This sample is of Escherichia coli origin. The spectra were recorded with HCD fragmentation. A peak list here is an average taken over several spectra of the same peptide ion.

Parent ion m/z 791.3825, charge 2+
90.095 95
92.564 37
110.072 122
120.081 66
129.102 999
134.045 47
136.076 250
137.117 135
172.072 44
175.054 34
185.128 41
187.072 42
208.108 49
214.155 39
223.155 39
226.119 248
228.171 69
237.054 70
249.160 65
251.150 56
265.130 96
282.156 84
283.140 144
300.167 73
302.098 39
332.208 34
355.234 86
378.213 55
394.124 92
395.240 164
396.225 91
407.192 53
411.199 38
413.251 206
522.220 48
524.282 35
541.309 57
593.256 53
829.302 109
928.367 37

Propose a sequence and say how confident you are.
GNKLQIVKYDDACD
Confidence: near certain

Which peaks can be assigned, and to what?
134.045 (y1); 136.076 (imm(Y)); 172.072 (b2); 237.054 (y2); 282.156 (b3-18); 283.140 (b3-17); 300.167 (b3); 302.098 (internal DDA); 355.234 (internal LQI); 394.124 (internal YDD); 395.240 (b4-18); 396.225 (b4-17); 407.192 (internal KYD); 413.251 (b4); 522.220 (internal KYDD); 524.282 (b5-17); 541.309 (b5); 829.302 (y7); 928.367 (y8)

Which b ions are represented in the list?
b2, b3, b4 and b5.